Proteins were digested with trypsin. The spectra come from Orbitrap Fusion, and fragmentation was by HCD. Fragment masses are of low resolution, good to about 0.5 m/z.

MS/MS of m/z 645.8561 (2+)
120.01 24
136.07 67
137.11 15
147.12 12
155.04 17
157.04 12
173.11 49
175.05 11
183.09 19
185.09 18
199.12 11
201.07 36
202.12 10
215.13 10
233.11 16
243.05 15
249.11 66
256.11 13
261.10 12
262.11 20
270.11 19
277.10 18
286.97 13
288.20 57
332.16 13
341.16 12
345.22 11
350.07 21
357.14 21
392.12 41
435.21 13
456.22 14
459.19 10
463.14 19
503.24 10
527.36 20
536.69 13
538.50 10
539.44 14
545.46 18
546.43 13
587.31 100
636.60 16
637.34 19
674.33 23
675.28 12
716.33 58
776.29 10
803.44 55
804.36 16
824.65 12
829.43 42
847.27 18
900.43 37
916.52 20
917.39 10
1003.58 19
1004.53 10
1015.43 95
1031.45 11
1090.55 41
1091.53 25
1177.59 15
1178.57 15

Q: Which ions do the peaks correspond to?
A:
mz,ion
155.04,y1 +K[Label:13C(6)15N(2)]
256.11,y2 +T
456.22,y4 +SL
527.36,y5 +A
674.33,y6 +F
803.44,y7 +E
916.52,y8 +I
1003.58,y9 +S
1090.55,y10 +S
1177.59,y11 +S
201.07,b2 +IS
288.20,b3 +S
183.09,b2-H2O
270.11,b3-H2O
357.14,b4-H2O
173.11,a2
120.01,Imm-F
675.28,y6 isotope
804.36,y7 isotope
917.39,y8 isotope
1004.53,y9 isotope
1091.53,y10 isotope

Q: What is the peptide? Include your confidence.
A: ISSSIEFASLTK[Label:13C(6)15N(2)]
Confidence in the match: almost certain

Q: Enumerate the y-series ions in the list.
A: y1, y2, y4, y5, y6, y7, y8, y9, y10 and y11.

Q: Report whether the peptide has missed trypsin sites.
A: Missed cleavages: none.